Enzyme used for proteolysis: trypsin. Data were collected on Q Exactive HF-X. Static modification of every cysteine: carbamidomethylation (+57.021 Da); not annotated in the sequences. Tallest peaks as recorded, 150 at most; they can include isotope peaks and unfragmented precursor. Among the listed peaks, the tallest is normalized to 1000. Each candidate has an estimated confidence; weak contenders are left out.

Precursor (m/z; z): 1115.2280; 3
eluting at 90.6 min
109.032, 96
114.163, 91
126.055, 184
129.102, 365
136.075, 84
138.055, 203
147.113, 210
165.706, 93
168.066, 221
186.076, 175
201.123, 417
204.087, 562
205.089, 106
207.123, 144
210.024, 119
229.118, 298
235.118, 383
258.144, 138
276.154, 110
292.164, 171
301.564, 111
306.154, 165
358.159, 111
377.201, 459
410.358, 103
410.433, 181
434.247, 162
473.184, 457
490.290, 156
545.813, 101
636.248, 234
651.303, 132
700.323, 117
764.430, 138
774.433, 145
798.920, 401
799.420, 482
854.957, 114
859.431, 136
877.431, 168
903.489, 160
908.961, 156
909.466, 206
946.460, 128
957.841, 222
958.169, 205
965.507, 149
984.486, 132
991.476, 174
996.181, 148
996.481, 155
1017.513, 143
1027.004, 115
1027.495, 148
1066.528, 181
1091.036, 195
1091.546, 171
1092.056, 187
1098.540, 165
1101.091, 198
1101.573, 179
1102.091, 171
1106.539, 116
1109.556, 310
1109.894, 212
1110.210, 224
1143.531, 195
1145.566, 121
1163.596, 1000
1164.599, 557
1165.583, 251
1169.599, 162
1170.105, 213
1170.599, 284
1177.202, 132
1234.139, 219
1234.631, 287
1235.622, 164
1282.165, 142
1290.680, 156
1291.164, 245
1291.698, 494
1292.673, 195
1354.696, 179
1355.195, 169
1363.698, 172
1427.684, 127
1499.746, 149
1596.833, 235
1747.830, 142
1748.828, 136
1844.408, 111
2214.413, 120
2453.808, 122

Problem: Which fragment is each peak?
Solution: y10 (1163.596); y10 13C (1164.599); y11 (1291.698); y14++ 13C (799.420); y3 (377.201); b4 (473.184); a2 (201.123); y14++ (798.920); int PH (235.118); y1-H2O (129.102); p-NH3+++ (1109.556); b2 (229.118); y22++ 13C (1234.631); y21++ 13C2 (1170.599); y14 (1596.833); b5 (636.248); y22++ (1234.139); y21++ 13C (1170.105); p-NH3+++ 13C (1109.894); y1 (147.113); y16++ 13C (909.466); y20++ (1101.091); b19++ (1091.036); b9 (1143.531); b19++ 13C2 (1092.056); y9 (1066.528); y24++ (1354.696); b17++ (991.476); b19++ 13C (1091.546); int YK (292.164); y24++ 13C (1355.195); b7 (877.431); int PHA (306.154); y21++ (1169.599); int PHAK (434.247); y8 (903.489); y4 (490.290); y23++ (1290.680); y16++ (908.961); y17++ (965.507); y26+++ (996.181); y7 (774.433); int PH-CO (207.123); b15 (1747.830); y23-NH3++ (1282.165); y2-H2O (258.144); b7-H2O (859.431); b15 13C (1748.828); b11++ (651.303); b25++ (1427.684); y10-H2O (1145.566); b18++ (1027.004); b3 (358.159); y2 (276.154); Imm-Y (136.075)

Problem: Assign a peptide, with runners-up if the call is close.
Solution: DLEDYKIEHGTIIGYPHAKPYEGNLLTEK
P(correct): 99%
Runners-up: nothing close